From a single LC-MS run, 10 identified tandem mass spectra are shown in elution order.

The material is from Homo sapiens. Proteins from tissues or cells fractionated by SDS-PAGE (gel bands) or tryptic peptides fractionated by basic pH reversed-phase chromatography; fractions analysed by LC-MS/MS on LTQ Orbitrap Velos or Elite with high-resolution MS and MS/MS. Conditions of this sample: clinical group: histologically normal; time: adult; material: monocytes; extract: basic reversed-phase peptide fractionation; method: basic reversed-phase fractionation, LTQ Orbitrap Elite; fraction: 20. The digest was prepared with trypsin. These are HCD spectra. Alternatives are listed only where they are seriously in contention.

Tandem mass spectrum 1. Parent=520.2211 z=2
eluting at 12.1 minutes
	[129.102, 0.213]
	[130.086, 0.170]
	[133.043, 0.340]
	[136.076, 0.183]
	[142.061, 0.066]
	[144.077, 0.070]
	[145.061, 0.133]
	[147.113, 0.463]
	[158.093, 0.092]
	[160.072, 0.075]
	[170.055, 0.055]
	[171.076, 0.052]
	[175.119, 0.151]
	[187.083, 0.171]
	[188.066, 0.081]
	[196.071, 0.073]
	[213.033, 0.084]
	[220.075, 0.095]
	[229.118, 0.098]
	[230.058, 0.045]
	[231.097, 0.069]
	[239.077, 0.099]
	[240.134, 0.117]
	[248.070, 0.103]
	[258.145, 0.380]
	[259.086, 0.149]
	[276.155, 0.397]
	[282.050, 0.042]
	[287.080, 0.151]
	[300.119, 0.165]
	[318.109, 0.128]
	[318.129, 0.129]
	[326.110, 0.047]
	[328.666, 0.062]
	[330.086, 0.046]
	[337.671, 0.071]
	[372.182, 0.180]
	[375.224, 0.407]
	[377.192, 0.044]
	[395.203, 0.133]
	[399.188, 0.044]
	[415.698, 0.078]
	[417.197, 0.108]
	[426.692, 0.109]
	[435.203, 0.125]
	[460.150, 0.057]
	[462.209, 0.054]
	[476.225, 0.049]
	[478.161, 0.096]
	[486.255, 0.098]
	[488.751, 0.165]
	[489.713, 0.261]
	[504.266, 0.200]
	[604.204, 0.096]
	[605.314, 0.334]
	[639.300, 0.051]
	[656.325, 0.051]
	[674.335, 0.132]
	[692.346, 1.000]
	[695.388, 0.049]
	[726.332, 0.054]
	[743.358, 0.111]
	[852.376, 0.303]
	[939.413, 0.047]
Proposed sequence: (carb)-GSC(cam)STEVEK 99%
Mods: carbamylation on the N-terminus and carbamidomethylation on C3
Calculated monoisotopic mass: 1038.4288 Da
Bond coverage: 8 of 8
Precursor neutral mass: 1038.428 Da
Assignments: 129.102: y(1)-H2O | 130.086: y(1)-NH3 | 133.043: Imm-C(cam) | 147.113: y(1) | 160.072: a(2) | 170.055: b(2)-H2O | 188.066: b(2) | 220.075: internal SC(cam)-CO | 229.118: internal EV | 230.058: internal SC(cam)-H2O | 231.097: internal TE | 248.070: internal SC(cam) | 258.145: y(2)-H2O | 276.155: y(2) | 300.119: internal STE-H2O | 318.129: internal STE | 330.086: b(3)-H2O | 337.671: y(6)-H2O 2+ | 375.224: y(3) | 417.197: internal STEV | 426.692: y(7) 2+ | 478.161: internal C(cam)STE | 486.255: y(4)-H2O | 504.266: y(4) | 605.314: y(5) | 674.335: y(6)-H2O | 692.346: y(6) | 852.376: y(7) | 939.413: y(8)

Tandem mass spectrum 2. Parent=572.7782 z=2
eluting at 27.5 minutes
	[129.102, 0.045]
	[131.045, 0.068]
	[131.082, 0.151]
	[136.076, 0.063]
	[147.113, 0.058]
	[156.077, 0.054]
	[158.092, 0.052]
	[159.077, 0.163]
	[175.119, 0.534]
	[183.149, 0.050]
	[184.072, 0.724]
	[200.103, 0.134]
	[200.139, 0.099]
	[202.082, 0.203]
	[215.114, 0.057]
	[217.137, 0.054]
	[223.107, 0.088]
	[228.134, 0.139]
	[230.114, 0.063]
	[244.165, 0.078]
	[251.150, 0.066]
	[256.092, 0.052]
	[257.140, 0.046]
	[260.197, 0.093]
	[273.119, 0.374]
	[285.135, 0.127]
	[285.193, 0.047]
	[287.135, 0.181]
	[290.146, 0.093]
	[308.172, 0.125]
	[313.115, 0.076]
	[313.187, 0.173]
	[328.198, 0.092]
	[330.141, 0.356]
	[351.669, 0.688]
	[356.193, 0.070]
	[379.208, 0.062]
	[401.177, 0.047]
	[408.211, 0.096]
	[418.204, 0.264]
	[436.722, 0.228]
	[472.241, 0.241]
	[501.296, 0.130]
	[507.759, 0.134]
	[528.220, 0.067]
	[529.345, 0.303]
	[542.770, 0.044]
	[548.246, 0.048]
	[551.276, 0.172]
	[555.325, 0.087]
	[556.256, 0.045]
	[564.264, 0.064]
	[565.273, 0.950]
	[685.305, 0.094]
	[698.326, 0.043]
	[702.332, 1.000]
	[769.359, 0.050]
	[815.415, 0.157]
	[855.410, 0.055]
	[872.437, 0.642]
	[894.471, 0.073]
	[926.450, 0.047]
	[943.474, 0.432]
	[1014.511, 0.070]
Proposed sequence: (carb)-SAAGLHFQDR 99%
Mods: carbamylation on the N-terminus
Calculated monoisotopic mass: 1143.5421 Da
Bond coverage: 9 of 9
Precursor neutral mass: 1143.542 Da
Assignments: 131.045: b(1) | 158.092: y(1)-NH3 | 175.119: y(1) | 184.072: b(2)-H2O | 200.103: internal AAG | 202.082: b(2) | 251.150: internal LH | 257.140: internal HF-CO | 273.119: b(3) | 285.135: internal HF | 290.146: y(2) | 308.172: internal GLH | 313.187: internal AAGL | 330.141: b(4) | 351.669: y(5) 2+ | 379.208: internal AGLH | 401.177: y(3)-NH3 | 408.211: y(6) 2+ | 418.204: y(3) | 436.722: y(7) 2+ | 472.241: y(8) 2+ | 507.759: y(9) 2+ | 528.220: internal HFQD | 548.246: y(4)-NH3 | 564.264: precursor-NH3 2+ | 565.273: y(4) | 685.305: y(5)-NH3 | 702.332: y(5) | 815.415: y(6) | 855.410: b(8) | 872.437: y(7) | 926.450: y(8)-NH3 | 943.474: y(8) | 1014.511: y(9)

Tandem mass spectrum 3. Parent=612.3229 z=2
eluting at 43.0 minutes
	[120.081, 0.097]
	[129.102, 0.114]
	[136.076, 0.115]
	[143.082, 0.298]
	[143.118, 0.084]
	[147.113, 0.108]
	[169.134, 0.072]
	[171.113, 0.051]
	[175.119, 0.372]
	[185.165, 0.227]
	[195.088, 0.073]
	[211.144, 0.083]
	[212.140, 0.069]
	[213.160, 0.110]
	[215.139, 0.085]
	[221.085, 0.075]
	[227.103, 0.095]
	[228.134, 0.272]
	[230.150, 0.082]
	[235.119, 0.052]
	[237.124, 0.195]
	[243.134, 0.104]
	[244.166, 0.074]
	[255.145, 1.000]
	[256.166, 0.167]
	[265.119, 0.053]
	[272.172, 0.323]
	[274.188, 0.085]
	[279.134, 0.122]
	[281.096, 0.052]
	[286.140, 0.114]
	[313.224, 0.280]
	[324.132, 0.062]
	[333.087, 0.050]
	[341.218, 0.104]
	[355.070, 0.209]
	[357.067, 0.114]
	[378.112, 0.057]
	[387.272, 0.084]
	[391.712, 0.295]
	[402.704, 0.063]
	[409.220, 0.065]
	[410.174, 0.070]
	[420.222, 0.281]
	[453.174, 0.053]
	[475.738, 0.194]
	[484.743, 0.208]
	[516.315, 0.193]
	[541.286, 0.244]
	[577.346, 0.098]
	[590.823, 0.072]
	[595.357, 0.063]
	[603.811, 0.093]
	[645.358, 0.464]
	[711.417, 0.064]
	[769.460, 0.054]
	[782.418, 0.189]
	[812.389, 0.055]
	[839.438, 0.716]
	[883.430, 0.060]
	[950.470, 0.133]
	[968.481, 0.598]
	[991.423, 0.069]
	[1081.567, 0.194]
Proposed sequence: (carb)-VLEGHEELVR 99%
Mods: carbamylation on the N-terminus
Calculated monoisotopic mass: 1222.6306 Da
Bond coverage: 9 of 9
Precursor neutral mass: 1222.631 Da
Assignments: 143.082: b(1) | 175.119: y(1) | 185.165: internal LV-CO | 195.088: internal GH | 213.160: internal LV | 215.139: internal LE-CO | 243.134: internal LE | 256.166: b(2) | 274.188: y(2) | 324.132: internal EGH | 387.272: y(3) | 391.712: y(6) 2+ | 420.222: y(7) 2+ | 453.174: internal EGHE | 475.738: b(8) 2+ | 484.743: y(8) 2+ | 516.315: y(4) | 541.286: y(9) 2+ | 603.811: precursor-NH3 2+ | 645.358: y(5) | 782.418: y(6) | 839.438: y(7) | 968.481: y(8) | 1081.567: y(9)

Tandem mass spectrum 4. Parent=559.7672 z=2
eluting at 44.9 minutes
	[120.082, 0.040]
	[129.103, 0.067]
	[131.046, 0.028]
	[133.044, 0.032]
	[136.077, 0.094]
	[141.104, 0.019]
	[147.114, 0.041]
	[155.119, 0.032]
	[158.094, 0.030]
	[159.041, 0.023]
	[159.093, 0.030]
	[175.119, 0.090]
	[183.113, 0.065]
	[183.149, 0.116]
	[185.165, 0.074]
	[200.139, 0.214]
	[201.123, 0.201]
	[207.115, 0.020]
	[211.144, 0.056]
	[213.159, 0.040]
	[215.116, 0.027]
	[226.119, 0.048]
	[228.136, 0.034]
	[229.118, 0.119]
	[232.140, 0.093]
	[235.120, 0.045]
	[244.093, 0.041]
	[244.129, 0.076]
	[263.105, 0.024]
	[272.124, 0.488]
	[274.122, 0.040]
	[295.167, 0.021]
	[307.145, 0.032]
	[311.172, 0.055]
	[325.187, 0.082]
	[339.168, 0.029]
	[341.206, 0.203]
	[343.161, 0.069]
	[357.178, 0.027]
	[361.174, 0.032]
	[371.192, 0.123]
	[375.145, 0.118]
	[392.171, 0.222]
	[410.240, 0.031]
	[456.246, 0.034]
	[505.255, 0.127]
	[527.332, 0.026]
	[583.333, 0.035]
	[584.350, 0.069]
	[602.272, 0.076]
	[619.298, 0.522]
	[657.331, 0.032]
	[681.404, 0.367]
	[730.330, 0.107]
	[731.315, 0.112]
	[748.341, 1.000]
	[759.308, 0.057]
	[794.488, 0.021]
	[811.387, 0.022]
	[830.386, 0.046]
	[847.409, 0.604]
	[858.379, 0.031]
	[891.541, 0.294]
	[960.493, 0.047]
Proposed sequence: (carb)-DIVENIC(cam)GR 99%
Mods: carbamylation on the N-terminus and carbamidomethylation on C7
Calculated monoisotopic mass: 1117.5186 Da
Bond coverage: 8 of 8
Precursor neutral mass: 1117.520 Da
Assignments: 131.046: a(1) | 133.044: Imm-C(cam) | 158.094: y(1)-NH3 | 159.041: b(1) | 175.119: y(1) | 185.165: internal IV-CO | 200.139: internal NI-CO | 201.123: internal VE-CO | 213.159: internal IV | 215.116: y(2)-NH3 | 228.136: internal NI | 229.118: internal VE | 232.140: y(2) | 244.093: internal EN | 244.129: a(2) | 272.124: b(2) | 274.122: internal IC(cam) | 339.168: internal ENI-H2O | 343.161: internal VEN | 357.178: internal ENI | 371.192: b(3) | 375.145: y(3)-NH3 | 392.171: y(3) | 456.246: internal IVEN | 505.255: y(4) | 602.272: y(5)-NH3 | 619.298: y(5) | 730.330: y(6)-H2O | 731.315: y(6)-NH3 | 748.341: y(6) | 830.386: y(7)-NH3 | 847.409: y(7) | 960.493: y(8)

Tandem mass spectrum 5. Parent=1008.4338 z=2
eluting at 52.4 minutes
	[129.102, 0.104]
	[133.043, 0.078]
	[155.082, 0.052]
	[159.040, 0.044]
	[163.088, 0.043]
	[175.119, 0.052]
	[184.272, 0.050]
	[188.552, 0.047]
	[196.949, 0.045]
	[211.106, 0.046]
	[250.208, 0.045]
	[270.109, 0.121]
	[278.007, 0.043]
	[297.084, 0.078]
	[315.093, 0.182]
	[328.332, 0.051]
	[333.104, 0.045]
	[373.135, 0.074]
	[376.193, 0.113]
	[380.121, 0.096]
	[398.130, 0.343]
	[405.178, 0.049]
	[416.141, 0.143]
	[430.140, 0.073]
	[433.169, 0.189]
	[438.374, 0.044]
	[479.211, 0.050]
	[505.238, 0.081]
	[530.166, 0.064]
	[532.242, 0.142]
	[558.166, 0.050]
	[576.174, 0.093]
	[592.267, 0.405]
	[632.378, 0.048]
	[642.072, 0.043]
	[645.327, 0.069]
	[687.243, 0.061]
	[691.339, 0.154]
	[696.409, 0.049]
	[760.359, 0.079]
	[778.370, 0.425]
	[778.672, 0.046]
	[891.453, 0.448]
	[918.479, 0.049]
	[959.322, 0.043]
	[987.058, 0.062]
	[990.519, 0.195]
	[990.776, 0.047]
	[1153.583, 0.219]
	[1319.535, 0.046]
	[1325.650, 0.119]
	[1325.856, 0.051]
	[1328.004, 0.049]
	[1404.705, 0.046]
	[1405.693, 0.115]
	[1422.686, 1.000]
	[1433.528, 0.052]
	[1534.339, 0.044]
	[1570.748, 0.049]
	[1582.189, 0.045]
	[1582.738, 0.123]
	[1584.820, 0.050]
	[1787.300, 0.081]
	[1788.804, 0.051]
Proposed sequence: (carb)-DSSTC(cam)PGDYVLSVSENSR 99%
Mods: carbamylation on the N-terminus and carbamidomethylation on C5
Calculated monoisotopic mass: 2014.8538 Da
Bond coverage: 13 of 17
Precursor neutral mass: 2014.853 Da
Assignments: 133.043: Imm-C(cam) | 155.082: internal PG | 159.040: b(1) | 175.119: y(1) | 270.109: internal PGD | 315.093: b(3)-H2O | 333.104: b(3) | 376.193: y(3) | 416.141: b(4)-H2O | 430.140: internal C(cam)PGD | 433.169: internal PGDY | 505.238: y(4) | 532.242: internal PGDYV | 576.174: b(5)-H2O | 592.267: y(5) | 645.327: internal PGDYVL | 691.339: y(6) | 760.359: y(7)-H2O | 778.370: y(7) | 891.453: y(8) | 990.519: y(9) | 1153.583: y(10) | 1325.650: y(12) | 1422.686: y(13)

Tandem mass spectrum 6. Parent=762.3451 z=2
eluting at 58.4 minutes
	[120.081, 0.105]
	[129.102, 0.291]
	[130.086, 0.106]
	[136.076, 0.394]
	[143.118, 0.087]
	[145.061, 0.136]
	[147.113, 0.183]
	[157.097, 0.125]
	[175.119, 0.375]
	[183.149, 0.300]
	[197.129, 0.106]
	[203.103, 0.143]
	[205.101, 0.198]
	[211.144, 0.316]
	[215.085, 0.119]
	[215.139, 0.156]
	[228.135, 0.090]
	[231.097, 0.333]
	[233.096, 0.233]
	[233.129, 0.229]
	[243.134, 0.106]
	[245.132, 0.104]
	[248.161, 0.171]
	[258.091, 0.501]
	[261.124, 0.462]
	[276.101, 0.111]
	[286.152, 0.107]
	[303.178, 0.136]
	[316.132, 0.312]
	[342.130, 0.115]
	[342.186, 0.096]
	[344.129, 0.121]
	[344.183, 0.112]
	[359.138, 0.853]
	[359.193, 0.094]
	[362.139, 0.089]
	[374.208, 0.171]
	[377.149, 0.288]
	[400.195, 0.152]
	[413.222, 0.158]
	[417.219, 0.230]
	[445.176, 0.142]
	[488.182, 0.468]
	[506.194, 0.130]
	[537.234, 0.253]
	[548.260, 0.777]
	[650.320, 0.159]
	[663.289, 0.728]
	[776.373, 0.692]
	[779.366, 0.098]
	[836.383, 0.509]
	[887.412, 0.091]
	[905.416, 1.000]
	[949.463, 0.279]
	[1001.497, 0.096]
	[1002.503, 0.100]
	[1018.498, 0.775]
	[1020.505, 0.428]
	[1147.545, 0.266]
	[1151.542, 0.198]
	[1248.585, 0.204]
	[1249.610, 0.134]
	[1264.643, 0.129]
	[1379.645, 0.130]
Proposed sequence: (carb)-TMTELEIDMNQR 99%
Mods: carbamylation on the N-terminus
Calculated monoisotopic mass: 1522.6756 Da
Bond coverage: 11 of 11
Precursor neutral mass: 1522.676 Da
Assignments: 145.061: b(1) | 175.119: y(1) | 203.103: internal TE-CO | 205.101: internal MT-CO | 215.085: internal MT-H2O | 215.139: internal EL-CO | 231.097: internal TE | 233.096: internal MT | 243.134: internal EL | 258.091: b(2)-H2O | 276.101: b(2) | 286.152: y(2)-NH3 | 303.178: y(2) | 344.129: internal MTE-H2O | 344.183: internal TEL | 359.138: b(3)-H2O | 362.139: internal MTE | 377.149: b(3) | 400.195: y(3)-NH3 | 417.219: y(3) | 488.182: b(4)-H2O | 506.194: b(4) | 548.260: y(4) | 663.289: y(5) | 776.373: y(6) | 887.412: y(7)-H2O | 905.416: y(7) | 1018.498: y(8) | 1147.545: y(9) | 1248.585: y(10)

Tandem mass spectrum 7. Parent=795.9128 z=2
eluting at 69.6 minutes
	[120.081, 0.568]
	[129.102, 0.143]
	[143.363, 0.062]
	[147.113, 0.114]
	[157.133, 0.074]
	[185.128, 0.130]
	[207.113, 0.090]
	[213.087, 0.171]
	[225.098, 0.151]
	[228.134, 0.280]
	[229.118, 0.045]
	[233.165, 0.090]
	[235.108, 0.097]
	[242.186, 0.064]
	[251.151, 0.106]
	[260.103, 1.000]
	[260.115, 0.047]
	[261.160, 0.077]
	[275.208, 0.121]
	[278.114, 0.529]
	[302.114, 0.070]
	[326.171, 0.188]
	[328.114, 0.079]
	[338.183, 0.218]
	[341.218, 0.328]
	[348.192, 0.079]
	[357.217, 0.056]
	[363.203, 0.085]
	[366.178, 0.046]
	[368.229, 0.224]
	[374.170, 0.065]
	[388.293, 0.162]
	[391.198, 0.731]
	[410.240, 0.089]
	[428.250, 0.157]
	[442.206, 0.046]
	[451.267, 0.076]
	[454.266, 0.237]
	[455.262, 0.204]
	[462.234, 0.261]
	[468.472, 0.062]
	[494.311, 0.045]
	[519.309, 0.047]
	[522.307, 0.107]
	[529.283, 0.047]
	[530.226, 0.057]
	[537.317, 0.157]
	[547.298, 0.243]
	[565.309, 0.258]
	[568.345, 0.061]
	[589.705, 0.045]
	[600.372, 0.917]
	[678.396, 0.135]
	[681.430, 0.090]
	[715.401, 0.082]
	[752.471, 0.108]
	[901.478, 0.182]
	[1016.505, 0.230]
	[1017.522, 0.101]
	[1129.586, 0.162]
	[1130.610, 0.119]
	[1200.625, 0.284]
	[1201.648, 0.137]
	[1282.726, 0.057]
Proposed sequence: (carb)-SFLALDWDPDLKK 99%
Mods: carbamylation on the N-terminus
Calculated monoisotopic mass: 1589.8090 Da
Bond coverage: 10 of 12
Precursor neutral mass: 1589.811 Da
Assignments: 120.081: Imm-F | 129.102: y(1)-H2O | 147.113: y(1) | 157.133: internal LA-CO | 185.128: internal LA | 213.087: internal DP | 229.118: internal LD | 233.165: internal FL-CO | 242.186: internal LK | 260.103: b(2)-H2O | 261.160: internal FL | 275.208: y(2) | 278.114: b(2) | 302.114: internal DW | 326.171: internal PDL | 328.114: internal DPD | 363.203: a(3) | 388.293: y(3) | 391.198: b(3) | 454.266: internal PDLK | 462.234: b(4) | 530.226: internal LDWD | 600.372: y(5) | 715.401: y(6) | 901.478: y(7) | 1016.505: y(8) | 1129.586: y(9) | 1200.625: y(10)

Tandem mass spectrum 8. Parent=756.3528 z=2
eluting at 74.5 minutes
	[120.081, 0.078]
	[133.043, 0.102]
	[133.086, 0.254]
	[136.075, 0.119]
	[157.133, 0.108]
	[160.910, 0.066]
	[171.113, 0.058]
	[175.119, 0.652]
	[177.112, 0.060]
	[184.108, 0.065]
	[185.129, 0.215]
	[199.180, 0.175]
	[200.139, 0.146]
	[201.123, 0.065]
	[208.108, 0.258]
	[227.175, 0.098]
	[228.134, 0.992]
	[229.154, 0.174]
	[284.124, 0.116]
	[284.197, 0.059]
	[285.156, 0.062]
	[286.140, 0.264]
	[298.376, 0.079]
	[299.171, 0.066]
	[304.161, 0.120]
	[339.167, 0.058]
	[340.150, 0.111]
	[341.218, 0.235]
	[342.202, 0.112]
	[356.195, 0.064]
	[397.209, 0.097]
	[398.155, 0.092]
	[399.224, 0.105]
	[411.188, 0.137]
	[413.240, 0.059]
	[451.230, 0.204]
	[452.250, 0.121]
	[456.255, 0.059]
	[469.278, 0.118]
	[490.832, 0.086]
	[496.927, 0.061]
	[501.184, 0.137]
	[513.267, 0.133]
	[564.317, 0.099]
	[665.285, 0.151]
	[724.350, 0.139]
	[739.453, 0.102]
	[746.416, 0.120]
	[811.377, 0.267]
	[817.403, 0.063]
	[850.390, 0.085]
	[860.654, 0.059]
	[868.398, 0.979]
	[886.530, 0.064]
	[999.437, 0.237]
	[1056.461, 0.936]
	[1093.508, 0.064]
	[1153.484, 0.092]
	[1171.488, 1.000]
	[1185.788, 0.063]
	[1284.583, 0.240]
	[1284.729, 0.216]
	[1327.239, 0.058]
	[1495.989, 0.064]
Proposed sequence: (carb)-ALLDGMGSC(cam)LFER 99%
Mods: carbamylation on the N-terminus and carbamidomethylation on C9
Calculated monoisotopic mass: 1510.6908 Da
Bond coverage: 11 of 12
Precursor neutral mass: 1510.691 Da
Assignments: 120.081: Imm-F | 133.043: Imm-C(cam) | 175.119: y(1) | 199.180: internal LL-CO | 200.139: a(2) | 227.175: internal LL | 228.134: b(2) | 286.140: internal LDG | 304.161: y(2) | 341.218: b(3) | 342.202: internal LLD | 399.224: internal LLDG | 451.230: y(3) | 513.267: b(5) | 564.317: y(4) | 724.350: y(5) | 811.377: y(6) | 850.390: y(7)-H2O | 868.398: y(7) | 999.437: y(8) | 1056.461: y(9) | 1153.484: y(10)-H2O | 1171.488: y(10) | 1284.583: y(11)

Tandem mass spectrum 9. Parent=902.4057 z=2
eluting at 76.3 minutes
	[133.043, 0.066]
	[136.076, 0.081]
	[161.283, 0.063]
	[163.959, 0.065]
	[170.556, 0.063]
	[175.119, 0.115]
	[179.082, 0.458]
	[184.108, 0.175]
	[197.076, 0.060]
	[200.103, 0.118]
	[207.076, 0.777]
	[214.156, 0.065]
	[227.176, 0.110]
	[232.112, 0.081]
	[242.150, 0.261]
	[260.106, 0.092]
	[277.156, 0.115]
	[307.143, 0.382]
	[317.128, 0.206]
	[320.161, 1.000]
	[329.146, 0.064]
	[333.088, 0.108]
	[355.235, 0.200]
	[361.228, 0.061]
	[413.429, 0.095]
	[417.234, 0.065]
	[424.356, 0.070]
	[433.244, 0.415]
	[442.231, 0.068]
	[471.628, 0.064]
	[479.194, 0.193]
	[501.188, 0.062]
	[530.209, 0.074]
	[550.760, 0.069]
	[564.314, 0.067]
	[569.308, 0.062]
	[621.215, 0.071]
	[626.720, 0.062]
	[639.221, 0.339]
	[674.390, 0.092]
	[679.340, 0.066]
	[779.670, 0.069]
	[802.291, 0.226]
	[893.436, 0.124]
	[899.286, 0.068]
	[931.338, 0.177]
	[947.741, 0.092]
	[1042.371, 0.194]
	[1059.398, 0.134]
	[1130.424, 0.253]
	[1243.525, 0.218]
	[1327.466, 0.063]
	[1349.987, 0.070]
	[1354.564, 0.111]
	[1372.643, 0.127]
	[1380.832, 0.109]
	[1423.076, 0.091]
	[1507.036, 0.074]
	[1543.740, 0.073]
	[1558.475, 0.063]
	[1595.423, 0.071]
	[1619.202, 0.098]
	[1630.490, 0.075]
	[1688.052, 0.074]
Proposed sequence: (carb)-YILQLAQEYC(cam)GDC(cam)K 99%
Mods: carbamylation on the N-terminus, carbamidomethylation on C10 and carbamidomethylation on C13
Calculated monoisotopic mass: 1802.7968 Da
Bond coverage: 11 of 13
Precursor neutral mass: 1802.797 Da
Assignments: 133.043: Imm-C(cam) | 136.076: Imm-Y | 179.082: a(1) | 200.103: internal AQ | 207.076: b(1) | 214.156: internal LQ-CO | 227.176: internal IL | 242.150: internal LQ | 307.143: y(2) | 320.161: b(2) | 329.146: internal AQE | 333.088: internal C(cam)GD | 355.235: internal ILQ | 433.244: b(3) | 442.231: internal LAQE | 479.194: y(4) | 621.215: y(5)-H2O | 639.221: y(5) | 674.390: b(5) | 802.291: y(6) | 931.338: y(7) | 1042.371: y(8)-NH3 | 1059.398: y(8) | 1130.424: y(9) | 1243.525: y(10) | 1354.564: y(11)-NH3

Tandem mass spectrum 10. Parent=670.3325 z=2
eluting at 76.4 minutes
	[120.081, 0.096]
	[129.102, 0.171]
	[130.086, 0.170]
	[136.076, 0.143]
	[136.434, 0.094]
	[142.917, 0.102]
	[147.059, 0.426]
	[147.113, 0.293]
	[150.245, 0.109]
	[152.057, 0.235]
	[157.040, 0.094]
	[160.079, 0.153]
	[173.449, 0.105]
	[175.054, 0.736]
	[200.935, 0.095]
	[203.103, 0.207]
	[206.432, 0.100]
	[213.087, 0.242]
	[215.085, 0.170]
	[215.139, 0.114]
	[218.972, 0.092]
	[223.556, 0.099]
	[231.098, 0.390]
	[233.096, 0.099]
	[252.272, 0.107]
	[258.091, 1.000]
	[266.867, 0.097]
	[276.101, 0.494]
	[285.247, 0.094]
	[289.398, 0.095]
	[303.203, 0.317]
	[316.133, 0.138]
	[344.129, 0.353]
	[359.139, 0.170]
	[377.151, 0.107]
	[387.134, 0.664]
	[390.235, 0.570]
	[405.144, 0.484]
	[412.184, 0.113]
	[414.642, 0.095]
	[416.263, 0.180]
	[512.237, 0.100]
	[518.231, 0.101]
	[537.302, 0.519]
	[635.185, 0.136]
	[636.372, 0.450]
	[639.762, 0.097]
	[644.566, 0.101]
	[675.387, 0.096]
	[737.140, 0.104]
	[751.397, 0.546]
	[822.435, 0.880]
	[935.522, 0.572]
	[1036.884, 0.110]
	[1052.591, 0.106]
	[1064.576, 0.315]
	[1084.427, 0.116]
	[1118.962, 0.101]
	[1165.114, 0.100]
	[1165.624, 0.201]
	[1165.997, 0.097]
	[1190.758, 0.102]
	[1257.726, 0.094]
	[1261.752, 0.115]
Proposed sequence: (carb)-MTELADVFSGVK 99%
Mods: carbamylation on the N-terminus
Calculated monoisotopic mass: 1338.6490 Da
Bond coverage: 10 of 11
Precursor neutral mass: 1338.650 Da
Assignments: 120.081: Imm-F | 129.102: y(1)-H2O | 130.086: y(1)-NH3 | 147.059: a(1) | 147.113: y(1) | 175.054: b(1) | 203.103: internal TE-CO | 213.087: internal TE-H2O | 231.098: internal TE | 258.091: b(2)-H2O | 276.101: b(2) | 303.203: y(3) | 377.151: a(3) | 387.134: b(3)-H2O | 390.235: y(4) | 405.144: b(3) | 518.231: b(4) | 537.302: y(5) | 636.372: y(6) | 751.397: y(7) | 822.435: y(8) | 935.522: y(9)